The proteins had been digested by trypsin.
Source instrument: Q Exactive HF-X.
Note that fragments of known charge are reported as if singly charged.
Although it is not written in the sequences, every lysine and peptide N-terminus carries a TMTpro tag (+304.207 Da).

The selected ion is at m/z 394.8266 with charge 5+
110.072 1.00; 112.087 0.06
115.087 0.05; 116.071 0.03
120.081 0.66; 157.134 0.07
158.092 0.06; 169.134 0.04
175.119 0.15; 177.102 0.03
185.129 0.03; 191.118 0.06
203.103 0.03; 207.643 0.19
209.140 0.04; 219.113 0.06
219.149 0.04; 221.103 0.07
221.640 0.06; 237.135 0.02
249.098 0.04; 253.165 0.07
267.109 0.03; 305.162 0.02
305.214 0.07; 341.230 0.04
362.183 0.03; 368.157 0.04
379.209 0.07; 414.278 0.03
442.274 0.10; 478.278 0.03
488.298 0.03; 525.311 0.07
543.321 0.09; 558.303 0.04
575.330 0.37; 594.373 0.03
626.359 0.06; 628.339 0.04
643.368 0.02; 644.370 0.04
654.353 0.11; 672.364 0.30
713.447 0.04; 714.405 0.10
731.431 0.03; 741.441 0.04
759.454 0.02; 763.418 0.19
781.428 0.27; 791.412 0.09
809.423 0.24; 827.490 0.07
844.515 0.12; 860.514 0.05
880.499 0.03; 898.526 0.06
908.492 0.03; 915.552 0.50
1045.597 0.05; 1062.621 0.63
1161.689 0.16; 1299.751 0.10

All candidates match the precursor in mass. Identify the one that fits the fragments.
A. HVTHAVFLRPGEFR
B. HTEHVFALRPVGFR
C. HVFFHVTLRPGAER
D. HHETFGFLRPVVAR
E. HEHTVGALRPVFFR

Candidate B: HTEHVFALRPVGFR.

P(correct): 99%
Assignments: 110.072 imm. H | 112.087 imm. R-17 | 120.081 imm. F | 157.134 internal-AL-28 | 158.092 y1-17 | 175.119 y1 | 185.129 internal-AL | 191.118 internal-FA-28 | 209.140 internal-HV-28 | 219.113 internal-FA | 221.640 b1^2+ | 237.135 internal-HV | 249.098 internal-EH-18 | 267.109 internal-EH | 305.162 y2-17 | 305.214 cleaved tag | 341.230 internal-ALR | 362.183 y3-17 | 368.157 internal-TEH | 379.209 y3 | 414.278 a1 | 442.274 b1 | 478.278 y4 | 488.298 internal-FALR | 525.311 b2-18 | 543.321 b2 | 558.303 y5-17 | 575.330 y5 | 644.370 a3 | 654.353 b3-18 | 672.364 b3 | 714.405 y12^2+ | 731.431 y6 | 781.428 a4 | 791.412 b4-18 | 809.423 b4 | 827.490 y7-17 | 844.515 y7 | 880.499 a5 | 898.526 y8-17 | 908.492 b5 | 915.552 y8 | 1045.597 y9-17 | 1062.621 y9 | 1161.689 y10